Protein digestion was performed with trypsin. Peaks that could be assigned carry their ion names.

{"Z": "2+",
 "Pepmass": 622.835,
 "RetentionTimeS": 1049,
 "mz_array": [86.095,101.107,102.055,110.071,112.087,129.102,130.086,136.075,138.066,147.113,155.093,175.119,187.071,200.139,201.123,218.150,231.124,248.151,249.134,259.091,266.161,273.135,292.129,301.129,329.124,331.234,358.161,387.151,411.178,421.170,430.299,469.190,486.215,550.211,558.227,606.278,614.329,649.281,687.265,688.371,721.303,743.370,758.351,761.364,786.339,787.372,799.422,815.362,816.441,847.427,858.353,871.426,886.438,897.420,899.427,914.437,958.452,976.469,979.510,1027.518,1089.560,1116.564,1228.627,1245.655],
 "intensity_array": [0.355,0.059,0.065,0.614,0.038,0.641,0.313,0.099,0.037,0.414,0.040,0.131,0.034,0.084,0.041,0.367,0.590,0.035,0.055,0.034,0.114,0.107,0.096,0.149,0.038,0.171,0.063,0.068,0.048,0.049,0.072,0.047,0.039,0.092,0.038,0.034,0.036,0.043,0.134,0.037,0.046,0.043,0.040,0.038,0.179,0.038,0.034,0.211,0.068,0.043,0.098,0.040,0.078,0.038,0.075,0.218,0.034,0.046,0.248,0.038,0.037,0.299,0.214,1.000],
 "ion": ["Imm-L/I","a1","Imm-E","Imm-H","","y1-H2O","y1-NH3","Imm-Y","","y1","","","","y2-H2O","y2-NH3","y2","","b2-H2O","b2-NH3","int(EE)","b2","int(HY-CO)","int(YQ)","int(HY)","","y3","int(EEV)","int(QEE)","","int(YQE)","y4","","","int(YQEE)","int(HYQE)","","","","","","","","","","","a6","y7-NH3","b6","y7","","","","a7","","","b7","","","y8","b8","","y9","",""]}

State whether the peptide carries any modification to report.
The answer is no.

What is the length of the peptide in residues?
Length: 10 residues.

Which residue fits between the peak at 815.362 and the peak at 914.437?
Gap 99.075: valine (V), residue mass 99.068.

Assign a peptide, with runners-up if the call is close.
KHYQEEVLAK
Reliability: very high, 99%
Probably mixed in: RLESQEQSIR/2 at m/z 623.33, with y1 175.12, b5 614.33, b6 743.37, y7 847.43, b7 871.43, b8 958.45, y8 976.47